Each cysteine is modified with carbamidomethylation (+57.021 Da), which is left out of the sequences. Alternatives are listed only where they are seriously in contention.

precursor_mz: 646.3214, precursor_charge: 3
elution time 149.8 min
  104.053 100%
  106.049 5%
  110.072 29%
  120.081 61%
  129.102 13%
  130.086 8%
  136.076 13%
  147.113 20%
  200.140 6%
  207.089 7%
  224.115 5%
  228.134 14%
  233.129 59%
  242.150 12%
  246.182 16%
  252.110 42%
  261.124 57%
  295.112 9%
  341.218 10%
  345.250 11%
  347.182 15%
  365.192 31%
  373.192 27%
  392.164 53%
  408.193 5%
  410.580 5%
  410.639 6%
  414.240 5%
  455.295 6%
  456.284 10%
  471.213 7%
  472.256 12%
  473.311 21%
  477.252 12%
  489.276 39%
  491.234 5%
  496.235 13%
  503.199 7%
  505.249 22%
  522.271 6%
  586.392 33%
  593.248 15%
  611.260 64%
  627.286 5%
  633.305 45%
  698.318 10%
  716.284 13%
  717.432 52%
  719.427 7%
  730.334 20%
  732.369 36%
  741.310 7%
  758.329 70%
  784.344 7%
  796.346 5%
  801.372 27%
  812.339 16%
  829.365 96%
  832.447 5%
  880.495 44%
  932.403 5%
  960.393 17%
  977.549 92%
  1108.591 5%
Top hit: HNIMDFAMPYMIQVVK (prob. 99%)
Modified residues: none | Calculated mass: 1935.9409 Da | Error: +0.7 ppm | Explained intensity: 88% | Cleavages seen: 14 of 15
Identified fragments: M immonium 104.053, b7 829.365, y8 977.549, b6 758.329, b5 611.260, F immonium 120.081, internal PY-CO 233.129, internal PY 261.124, internal MPY 392.164, y6 717.432, internal PYMIQ 633.305, y7 880.495, b2 252.110, y8++ 489.276, y5 586.392, b3 365.192, H immonium 110.072, internal MIQ 373.192, a7 801.372, internal PYMI 505.249, y4 473.311, y1 147.113, a6 730.334, y2 246.182, b7-NH3 812.339, b5-H2O 593.248, b3-H2O 347.182, internal NI 228.134, b4 496.235, Y immonium 136.076, y1-H2O 129.102, internal MIQV 472.256, internal IQ 242.150, y3 345.250, y4-NH3 456.284, internal IQV 341.218, internal YM 295.112, y1-NH3 130.086, internal NI-CO 200.140, y4-H2O 455.295, y9 1108.591, a2 224.115, internal YMI 408.193

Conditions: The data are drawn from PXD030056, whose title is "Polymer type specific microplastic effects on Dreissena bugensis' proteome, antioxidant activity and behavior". Sample: Dreissena rostriformis bugensis. Conditions of this sample: material: digestive gland. Protease used: trypsin. Instrument | Q Exactive HF-X.